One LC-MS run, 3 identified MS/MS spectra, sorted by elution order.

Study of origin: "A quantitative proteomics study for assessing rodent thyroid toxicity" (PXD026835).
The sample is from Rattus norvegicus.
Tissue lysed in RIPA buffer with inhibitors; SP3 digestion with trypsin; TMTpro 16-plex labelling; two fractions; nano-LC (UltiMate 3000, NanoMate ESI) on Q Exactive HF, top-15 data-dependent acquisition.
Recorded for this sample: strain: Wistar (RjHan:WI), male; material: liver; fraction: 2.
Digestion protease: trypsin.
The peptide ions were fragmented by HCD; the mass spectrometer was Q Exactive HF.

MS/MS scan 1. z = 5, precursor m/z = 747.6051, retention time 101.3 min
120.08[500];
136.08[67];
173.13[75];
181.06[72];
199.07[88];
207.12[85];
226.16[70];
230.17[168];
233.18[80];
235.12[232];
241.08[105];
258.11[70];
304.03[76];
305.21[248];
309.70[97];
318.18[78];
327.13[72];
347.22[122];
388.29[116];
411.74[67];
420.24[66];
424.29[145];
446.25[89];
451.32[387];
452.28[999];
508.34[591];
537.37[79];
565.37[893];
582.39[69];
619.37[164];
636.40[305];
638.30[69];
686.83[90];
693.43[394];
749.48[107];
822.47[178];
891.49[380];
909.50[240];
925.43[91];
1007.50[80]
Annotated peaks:
451.32  y1 +K[+304.2071]
226.16  y1++
508.34  y2 +G
636.40  y3 +Q
749.48  y4 +I
452.28  b1 +[+304.2071]-F
565.37  b2 +I
693.43  b3 +Q
822.47  b4 +E
909.50  b5 +S
619.37  y3-NH3
891.49  b5-H2O
424.29  a1
537.37  a2
207.12  internal-PH-CO
235.12  internal-PH
258.11  internal-QE
318.18  internal-IFG
120.08  F immonium
305.21  intact tag
Candidate: [+304.2071]-FIQESIFGLC[+57.0215]PHMTEDNK[+304.2071]DLIQGK[+304.2071] via the M+1 peak, very likely
Modified residues: a TMTpro tag on the N-terminus, carbamidomethylation on C10, a TMTpro tag on K18 and a TMTpro tag on K24
Theoretical neutral mass: 3731.9837 Da
Order taken from the database: I6-L20

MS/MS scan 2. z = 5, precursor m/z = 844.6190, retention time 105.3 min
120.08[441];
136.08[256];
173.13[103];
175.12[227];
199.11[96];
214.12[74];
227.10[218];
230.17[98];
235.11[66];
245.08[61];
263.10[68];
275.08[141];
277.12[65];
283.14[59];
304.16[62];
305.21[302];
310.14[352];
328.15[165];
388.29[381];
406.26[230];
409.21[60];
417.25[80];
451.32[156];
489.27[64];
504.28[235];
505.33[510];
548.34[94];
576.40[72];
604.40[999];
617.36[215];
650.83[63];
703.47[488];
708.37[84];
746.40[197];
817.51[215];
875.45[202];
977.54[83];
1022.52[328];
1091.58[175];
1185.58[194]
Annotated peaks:
175.12  y1 +R
304.16  y2 +E
417.25  y3 +L
504.28  y4 +S
617.36  y5 +L
746.40  y6 +E
875.45  y7 +E
1022.52  y8 +F
1185.58  y9 +Y
406.26  b1 +[+304.2071]-T
505.33  b2 +V
604.40  b3 +V
703.47  b4 +V
817.51  b5 +N
977.54  b6 +C[+57.0215]
1091.58  b7 +N
576.40  a3
199.11  internal-PE-CO
214.12  internal-VN
227.10  internal-PE
235.11  internal-DF-CO
245.08  internal-DE
263.10  internal-DF
275.08  internal-NC[+57.0215]
277.12  internal-FE
310.14  internal-PET-H2O
328.15  internal-PET
548.34  internal-DK[+304.2071]
708.37  internal-C[+57.0215]DK[+304.2071]
120.08  F immonium
136.08  Y immonium
305.21  intact tag
Candidate: [+304.2071]-TVVVNC[+57.0215]NPETVSTDFDEC[+57.0215]DK[+304.2071]LYFEELSLER via the M+2 peak, near certain
Modified residues: a TMTpro tag on the N-terminus, carbamidomethylation on C6, carbamidomethylation on C18 and a TMTpro tag on K20
Theoretical neutral mass: 4216.0477 Da
Order taken from the database: P8-L21

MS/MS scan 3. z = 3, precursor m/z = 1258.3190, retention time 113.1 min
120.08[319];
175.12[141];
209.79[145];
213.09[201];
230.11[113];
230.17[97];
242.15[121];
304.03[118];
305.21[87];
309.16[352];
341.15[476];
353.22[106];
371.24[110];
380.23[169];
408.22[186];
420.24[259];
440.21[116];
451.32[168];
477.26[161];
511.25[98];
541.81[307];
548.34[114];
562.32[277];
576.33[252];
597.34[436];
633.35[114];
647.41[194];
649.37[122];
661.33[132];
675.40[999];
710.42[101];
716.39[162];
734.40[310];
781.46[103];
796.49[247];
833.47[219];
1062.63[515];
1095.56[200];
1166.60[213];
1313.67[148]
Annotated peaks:
175.12  y1 +R
661.33  y5
420.24  b1 +[+304.2071]-D
477.26  b2 +G
576.33  b3 +V
633.35  b4 +G
734.40  b5 +T
833.47  b6 +V
1095.56  b8 +FD
1166.60  b9 +A
1313.67  b10 +F
371.24  y3-CH4SO
597.34  y5-CH4SO
710.42  y6-CH4SO
781.46  y7-CH4SO
1062.63  y10-CH4SO
716.39  b5-H2O
548.34  a3
341.15  internal-PDQ
353.22  internal-PALA
440.21  internal-PDQV
511.25  internal-PDQVA
120.08  F immonium
305.21  intact tag
Candidate: [+304.2071]-DGVGTVFDAFPDQVAIQLNDTHPALAIPELM[+15.9949]R via the M+2 peak, very likely
Modified residues: a TMTpro tag on the N-terminus and oxidation on M31
Theoretical neutral mass: 3769.9310 Da
Order taken from the database: F7-D8, P11-I27, P28-M31